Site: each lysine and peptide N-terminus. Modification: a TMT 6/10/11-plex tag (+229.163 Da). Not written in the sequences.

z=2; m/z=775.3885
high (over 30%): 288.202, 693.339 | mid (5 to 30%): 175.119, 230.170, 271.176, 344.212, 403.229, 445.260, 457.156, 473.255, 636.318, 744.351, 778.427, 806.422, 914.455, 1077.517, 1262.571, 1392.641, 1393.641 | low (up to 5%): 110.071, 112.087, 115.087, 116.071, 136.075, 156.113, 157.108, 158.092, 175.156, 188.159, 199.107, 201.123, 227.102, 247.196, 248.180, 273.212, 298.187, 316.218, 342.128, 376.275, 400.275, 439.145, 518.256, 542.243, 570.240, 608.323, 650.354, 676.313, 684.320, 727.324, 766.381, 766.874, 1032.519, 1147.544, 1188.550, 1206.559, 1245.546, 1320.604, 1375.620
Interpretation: NEYGIPEDDIR, probability 99%
PTMs: only the fixed ones
Calculated monoisotopic mass: 1548.7623 Da
Precursor error: +0.1 ppm
Bond coverage: 9 of 10
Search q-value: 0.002
Precursor neutral mass: 1548.762 Da
Order taken from the database: P6-E7
Peak assignments: 112.087 (R-NH3 immonium), 136.075 (Y immonium), 157.108 (y(1)-H2O+), 158.092 (y(1)-NH3+), 175.119 (y(1)+), 199.107 (PE-CO internal), 227.102 (PE internal), 230.170 (whole tag), 271.176 (y(2)-NH3+), 288.202 (y(2)+), 316.218 (a(1)+), 342.128 (PED internal), 344.212 (b(1)+), 403.229 (y(3)+), 445.260 (a(2)+), 457.156 (PEDD internal), 473.255 (b(2)+), 518.256 (y(4)+), 570.240 (PEDDI internal), 608.323 (a(3)+), 636.318 (b(3)+), 676.313 (b(4)-NH3+), 693.339 (b(4)+), 727.324 (y(6)-NH3+), 744.351 (y(6)+), 766.381 (precursor-H2O++), 766.874 (precursor-NH3++), 778.427 (a(5)+), 806.422 (b(5)+), 914.455 (y(8)+), 1032.519 (b(7)+), 1077.517 (y(9)+), 1147.544 (b(8)+), 1188.550 (y(10)-H2O+), 1206.559 (y(10)+), 1245.546 (b(9)-NH3+), 1262.571 (b(9)+)

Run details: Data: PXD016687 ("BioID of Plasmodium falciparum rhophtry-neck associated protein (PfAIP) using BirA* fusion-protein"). The analysed material came from Plasmodium falciparum. The study characterises the rhoptry protein ARO and its interacting protein AIP in Plasmodium falciparum and their role in red blood cell invasion. Proximity biotinylation (DiQ-BioID) was used: parasites expressing PfAIP-2xFKBP-GFP and a mCherry-FRB-BirA* ligase were split into rapalog-treated and untreated cultures, biotinylated proteins were enriched and compared by TMT labelling. Conditions of this sample: material: schizont-infected erythrocytes; genotype: PfAIP-2xFKBP-GFP with mCherry-FRB-BirA* ligase; extract: streptavidin enrichment of biotinylated proteins; method: TMT labelling, nanoLC-MS/MS Q Exactive Plus, positive DDA; mixed samples: rapalog-treated and untreated. Peptides were produced with trypsin as the protease.